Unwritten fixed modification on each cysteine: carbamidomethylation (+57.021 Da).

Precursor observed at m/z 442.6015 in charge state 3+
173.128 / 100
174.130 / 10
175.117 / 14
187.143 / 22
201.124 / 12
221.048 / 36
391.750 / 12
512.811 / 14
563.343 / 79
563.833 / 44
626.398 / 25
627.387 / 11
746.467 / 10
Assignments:
175.117,y1
626.398,y6
391.750,y7²⁺
512.811,y9²⁺
563.343,y10²⁺
201.124,b2
173.128,a2
174.130,a2 iso1
Candidates, best first:
1) SITLERPALLGR, probability 90%
PTMs: none; Formula: C58H104N18O17; Calculated mass: 1324.7827 Da; Error: -0.0 ppm; Intensity explained: 68%; Bond coverage: 5 of 11; Source protein: Phosphopentomutase (deoB, Q04L81); Species: Streptococcus pneumoniae; Residues the ladder does not order: S1-I2, L4-E5, P7-G11

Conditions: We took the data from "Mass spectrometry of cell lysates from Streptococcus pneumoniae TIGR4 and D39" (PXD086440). Species in the dataset: Streptococcus pneumoniae TIGR4 and Streptococcus pneumoniae D39. Cell lysates of Streptococcus pneumoniae strains TIGR4, a TIGR4 prp deletion mutant and D39 were fractionated by size-exclusion chromatography to identify an unknown protease. Protein bands from SDS-PAGE of the collected fractions were excised and identified by LC-MS/MS. Enzymatic digestion was performed using trypsin. What were the spectra measured on? Q Exactive HF.